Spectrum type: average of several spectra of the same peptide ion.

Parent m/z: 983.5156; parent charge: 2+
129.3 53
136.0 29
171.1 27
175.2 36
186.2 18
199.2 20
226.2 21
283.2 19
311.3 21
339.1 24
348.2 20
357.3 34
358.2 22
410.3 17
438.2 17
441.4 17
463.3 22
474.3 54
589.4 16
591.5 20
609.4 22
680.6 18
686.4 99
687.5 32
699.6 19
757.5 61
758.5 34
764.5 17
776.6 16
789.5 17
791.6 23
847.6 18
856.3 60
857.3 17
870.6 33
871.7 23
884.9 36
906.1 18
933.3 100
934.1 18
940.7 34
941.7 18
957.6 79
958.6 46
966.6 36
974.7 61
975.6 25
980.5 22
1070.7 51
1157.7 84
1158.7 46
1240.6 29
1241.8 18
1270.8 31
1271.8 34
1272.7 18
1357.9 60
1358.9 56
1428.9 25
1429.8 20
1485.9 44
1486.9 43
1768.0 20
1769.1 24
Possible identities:
* TPGPQGASLSLSLAPDEVAR (confident, 99%)
Modified residues: none; Matched intensity: 65%; Cleavages seen: 16 of 19; Order taken from the database: P4-Q5, E17-A19
Fragment assignments:
y1+ +R 175.2
y4+ +EVA 474.3
y5+ +D 589.4
y6+ +P 686.4
y7+ +A 757.5
y8+ +L 870.6
y9+ +S 957.6
y10+ +L 1070.7
y11+ +S 1157.7
y12+ +L 1270.8
y13+ +S 1357.9
y14+ +A 1428.9
y15+ +G 1485.9
y17++ +PQ 856.3
y18+ +G 1768.0
y18++ 884.9
y19++ +P 933.3
b2+ +TP 199.2
b7+ 609.4
b5-H2O+ 463.3
b7-H2O+ 591.5
b9-H2O+ 791.6
prec-H2O++ 974.7
y6+ M+1 687.5
y7+ M+1 758.5
y8+ M+1 871.7
y9+ M+1 958.6
y11+ M+1 1158.7
y13+ M+1 1358.9
y14+ M+1 1429.8
y15+ M+1 1486.9
y18+ M+1 1769.1

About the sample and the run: Sampled organism(s): Zea mays. Fragmentation was done with HCD. MS2 resolution: low (0.5 m/z tolerance).